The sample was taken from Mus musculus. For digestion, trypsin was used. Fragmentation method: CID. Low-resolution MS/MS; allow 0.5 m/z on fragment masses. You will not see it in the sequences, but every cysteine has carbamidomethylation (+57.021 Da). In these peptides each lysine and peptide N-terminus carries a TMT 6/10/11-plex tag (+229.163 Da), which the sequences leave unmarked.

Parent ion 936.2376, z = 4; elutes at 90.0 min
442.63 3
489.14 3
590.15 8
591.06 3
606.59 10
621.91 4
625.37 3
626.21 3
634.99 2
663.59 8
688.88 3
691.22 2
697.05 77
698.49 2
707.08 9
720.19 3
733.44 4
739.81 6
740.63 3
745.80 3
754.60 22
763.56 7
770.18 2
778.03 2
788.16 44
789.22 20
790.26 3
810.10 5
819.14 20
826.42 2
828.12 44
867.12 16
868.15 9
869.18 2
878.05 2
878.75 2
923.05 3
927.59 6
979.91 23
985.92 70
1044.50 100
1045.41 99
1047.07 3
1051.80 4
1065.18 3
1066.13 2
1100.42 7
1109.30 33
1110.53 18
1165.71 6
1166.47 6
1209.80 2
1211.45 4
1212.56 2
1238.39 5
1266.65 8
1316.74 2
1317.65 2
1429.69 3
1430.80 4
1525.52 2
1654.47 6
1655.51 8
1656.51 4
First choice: TASTPTPPQTGGSLEPQPNGESPQVAVIIRPDDR
Assignment confidence: high, 90%
PTMs: only the fixed ones; Matched intensity: 63%; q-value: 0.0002; Protein match: Eukaryotic translation initiation factor 4 gamma 1 (Eif4g1, Q6NZJ6); Protein positions: 209-242; Observed mass: 3740.921 Da; Stretches of unproven order: T1-S3, P5-T6, P7-T10, P16-N19, G20-V27, I28-R34
What each peak is:
442.63 3 y7^2
489.14 3 b3
590.15 8 b4
591.06 3 b4 iso1
606.59 10 b10^2
621.91 4 none
625.37 3 none
626.21 3 none
634.99 2 none
663.59 8 b12^2
688.88 3 none
691.22 2 none
697.05 77 y19^3
698.49 2 none
707.08 9 b13^2
720.19 3 none
733.44 4 none
739.81 6 none
740.63 3 none
745.80 3 none
754.60 22 none
763.56 7 none
770.18 2 b6-H2O
778.03 2 none
788.16 44 b6
789.22 20 b6 iso1
790.26 3 none
810.10 5 none
819.14 20 none
826.42 2 y15^2
828.12 44 b15^2
867.12 16 b7-H2O or y7-NH3
868.15 9 none
869.18 2 none
878.05 2 none
878.75 2 none
923.05 3 none
927.59 6 none
979.91 23 b18-H2O^2 or y28-NH3^3
985.92 70 y28^3
1044.50 100 y19^2
1045.41 99 none
1047.07 3 none
1051.80 4 none
1065.18 3 none
1066.13 2 none
1100.42 7 none
1109.30 33 y20^2
1110.53 18 none
1165.71 6 y21^2
1166.47 6 none
1209.80 2 none
1211.45 4 b10
1212.56 2 b10 iso1
1238.39 5 none
1266.65 8 none
1316.74 2 none
1317.65 2 none
1429.69 3 none
1430.80 4 none
1525.52 2 b14
1654.47 6 b15
1655.51 8 b15 iso1
1656.51 4 none